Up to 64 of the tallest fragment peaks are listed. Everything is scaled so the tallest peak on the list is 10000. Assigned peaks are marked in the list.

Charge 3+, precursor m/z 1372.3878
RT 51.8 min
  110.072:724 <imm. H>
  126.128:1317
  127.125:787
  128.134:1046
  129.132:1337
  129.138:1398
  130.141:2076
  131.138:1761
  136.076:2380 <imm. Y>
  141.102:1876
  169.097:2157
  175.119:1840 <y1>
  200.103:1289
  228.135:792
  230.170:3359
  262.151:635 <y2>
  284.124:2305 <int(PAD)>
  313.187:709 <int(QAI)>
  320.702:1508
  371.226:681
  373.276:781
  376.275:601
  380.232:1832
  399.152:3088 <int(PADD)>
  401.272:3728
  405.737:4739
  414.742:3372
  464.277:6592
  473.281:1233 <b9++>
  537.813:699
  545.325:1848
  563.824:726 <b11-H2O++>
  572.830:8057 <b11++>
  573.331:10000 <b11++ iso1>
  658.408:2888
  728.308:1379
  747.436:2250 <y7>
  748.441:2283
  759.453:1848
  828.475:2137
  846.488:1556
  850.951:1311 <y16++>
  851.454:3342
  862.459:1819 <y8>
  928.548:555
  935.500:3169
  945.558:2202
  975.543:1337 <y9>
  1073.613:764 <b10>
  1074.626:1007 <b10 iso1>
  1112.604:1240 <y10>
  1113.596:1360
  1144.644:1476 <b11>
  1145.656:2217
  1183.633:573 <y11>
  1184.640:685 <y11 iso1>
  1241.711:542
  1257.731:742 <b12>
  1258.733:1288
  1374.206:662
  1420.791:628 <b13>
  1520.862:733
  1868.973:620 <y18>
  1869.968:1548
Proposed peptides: {"(carb)-TKKGSITSVQAIYVPADDLTDPAPATTFAHLDATTVLSR": 0.90}
Modified residues: carbamylation on the N-terminus
Elemental formula: C181H292N48O61
Calculated monoisotopic mass: 4114.1223 Da
Precursor mass error: +4.7 ppm
Explained intensity: 38%
Taxon: Homo sapiens
Stretches of unproven order: T1-V9, V14-D21, P22-A23, P24-F28, A33-L37

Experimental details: The material is from Homo sapiens. Experimental condition: strain: U1810; material: lung cancer cell line cells; time: 32 h after transfection; method: TMT-10plex, HiRIEF, Q Exactive. Fragmentation type: HCD.